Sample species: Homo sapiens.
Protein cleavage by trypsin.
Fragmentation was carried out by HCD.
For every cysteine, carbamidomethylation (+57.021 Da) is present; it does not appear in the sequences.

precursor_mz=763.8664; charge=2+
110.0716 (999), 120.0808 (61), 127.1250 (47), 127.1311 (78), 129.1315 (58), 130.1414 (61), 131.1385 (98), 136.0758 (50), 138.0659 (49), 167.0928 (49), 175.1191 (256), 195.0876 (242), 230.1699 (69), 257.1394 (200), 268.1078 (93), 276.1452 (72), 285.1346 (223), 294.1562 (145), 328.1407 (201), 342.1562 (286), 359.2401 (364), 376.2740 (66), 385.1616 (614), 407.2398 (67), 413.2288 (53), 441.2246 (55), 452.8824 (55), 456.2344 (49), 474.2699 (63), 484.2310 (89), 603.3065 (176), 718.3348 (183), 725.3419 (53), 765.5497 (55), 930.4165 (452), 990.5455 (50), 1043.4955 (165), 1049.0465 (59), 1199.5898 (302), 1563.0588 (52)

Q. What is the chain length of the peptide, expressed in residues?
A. 13 residues long.

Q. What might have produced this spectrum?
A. (carb)-FHGVLPDDEDALR
Assignment confidence: firm

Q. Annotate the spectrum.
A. Imm-H 110.0716; Imm-F 120.0808; internal HG-CO 167.0928; y1 175.1191; internal HG 195.0876; internal HGV 294.1562; b2 328.1407; y3 359.2401; b3 385.1616; internal HGVL 407.2398; a4 456.2344; y4 474.2699; b4 484.2310; y5 603.3065; y6 718.3348; y8 930.4165; y9 1043.4955; y11 1199.5898

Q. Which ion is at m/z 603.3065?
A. m/z 603.3065: y5, the last 5 residues (EDALR), charge 1+.

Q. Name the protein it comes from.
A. Dystonin (DST, Q03001), residues 6947 to 6959.